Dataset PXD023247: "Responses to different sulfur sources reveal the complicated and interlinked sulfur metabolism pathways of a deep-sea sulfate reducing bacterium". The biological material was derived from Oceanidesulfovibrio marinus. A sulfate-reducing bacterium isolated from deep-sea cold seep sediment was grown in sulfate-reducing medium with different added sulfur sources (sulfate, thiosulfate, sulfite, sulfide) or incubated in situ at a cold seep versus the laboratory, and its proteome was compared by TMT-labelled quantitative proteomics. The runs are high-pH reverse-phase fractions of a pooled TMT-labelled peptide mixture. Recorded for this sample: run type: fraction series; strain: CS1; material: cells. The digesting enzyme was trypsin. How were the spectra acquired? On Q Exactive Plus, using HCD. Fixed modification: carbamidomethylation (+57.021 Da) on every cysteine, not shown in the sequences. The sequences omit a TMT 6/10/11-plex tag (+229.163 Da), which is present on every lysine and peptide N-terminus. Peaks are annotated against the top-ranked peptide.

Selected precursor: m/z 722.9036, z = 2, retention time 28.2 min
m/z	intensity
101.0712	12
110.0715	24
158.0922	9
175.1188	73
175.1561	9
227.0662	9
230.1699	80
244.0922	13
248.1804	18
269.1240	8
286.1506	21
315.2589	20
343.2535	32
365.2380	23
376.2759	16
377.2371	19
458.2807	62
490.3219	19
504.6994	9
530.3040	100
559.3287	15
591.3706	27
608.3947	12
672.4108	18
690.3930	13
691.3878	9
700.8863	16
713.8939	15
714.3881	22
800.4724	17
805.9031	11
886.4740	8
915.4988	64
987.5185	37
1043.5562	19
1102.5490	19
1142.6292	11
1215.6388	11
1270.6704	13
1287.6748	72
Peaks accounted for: 530.30 is y4, 230.17 is cleaved tag, 175.12 is y1, 915.50 is b6, 458.28 is b2, 987.52 is y8, 343.25 is b1, 714.39 is p-NH3 2+, 286.15 is y2-NH3, 315.26 is a1, 1043.56 is b7, 1102.55 is y9, 672.41 is b4, 800.47 is b5, 713.89 is p-H2O 2+, 559.33 is b3, 244.09 is int QD, 101.07 is Q immonium, 1142.63 is b8, 158.09 is y1-NH3, 886.47 is y7
Assignment: LDTLQDQVQR
Posterior probability: 0.99
Formula: C58[13C]4H106N17[15N]O21 | Precursor mass error: +2.9 ppm | Share of listed intensity explained: 66% | Backbone bonds with an ion: 9 of 9 | Measured neutral mass: 1443.793 Da | Residues whose order the peaks leave open: none